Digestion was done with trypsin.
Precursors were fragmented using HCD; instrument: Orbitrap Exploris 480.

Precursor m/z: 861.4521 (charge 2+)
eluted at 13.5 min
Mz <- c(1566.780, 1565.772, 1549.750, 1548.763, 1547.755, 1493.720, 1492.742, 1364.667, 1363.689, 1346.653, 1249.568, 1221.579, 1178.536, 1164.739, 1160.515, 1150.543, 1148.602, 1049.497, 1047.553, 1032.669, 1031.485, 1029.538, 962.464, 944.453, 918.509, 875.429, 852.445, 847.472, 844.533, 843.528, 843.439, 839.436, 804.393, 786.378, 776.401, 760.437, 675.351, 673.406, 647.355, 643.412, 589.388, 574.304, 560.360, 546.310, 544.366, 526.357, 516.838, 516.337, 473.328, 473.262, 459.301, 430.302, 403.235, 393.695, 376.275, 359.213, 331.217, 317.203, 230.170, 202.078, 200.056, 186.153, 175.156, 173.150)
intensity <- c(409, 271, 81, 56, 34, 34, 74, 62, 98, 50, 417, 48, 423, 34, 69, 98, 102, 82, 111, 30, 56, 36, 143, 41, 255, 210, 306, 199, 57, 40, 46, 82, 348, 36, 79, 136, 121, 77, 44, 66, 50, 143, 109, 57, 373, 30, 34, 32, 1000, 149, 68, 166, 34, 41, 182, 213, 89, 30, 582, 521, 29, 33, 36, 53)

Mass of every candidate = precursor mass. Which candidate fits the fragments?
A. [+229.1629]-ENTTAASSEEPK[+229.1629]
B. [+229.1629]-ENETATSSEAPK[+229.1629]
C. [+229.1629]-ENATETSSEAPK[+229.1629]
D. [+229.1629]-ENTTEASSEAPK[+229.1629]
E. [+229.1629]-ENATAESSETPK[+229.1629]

Option D, [+229.1629]-ENTTEASSEAPK[+229.1629].

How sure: confident
Assignments:
ion	m/z
y1	376.275
y2	473.328
y3	544.366
y4	673.406
y5	760.437
y6	847.472
y7	918.509
y8	1047.553
y9	1148.602
y11	1363.689
b1	359.213
b3	574.304
b4	675.351
b5	804.393
b6	875.429
b7	962.464
b8	1049.497
b9	1178.536
b10	1249.568
y3-H2O	526.357
y8-H2O	1029.538
b5-H2O	786.378
b7-H2O	944.453
b8-H2O	1031.485
a1	331.217
a3	546.310
a4	647.355
a5	776.401
a9	1150.543
a10	1221.579
prec-H2O++	852.445
tag ion	230.170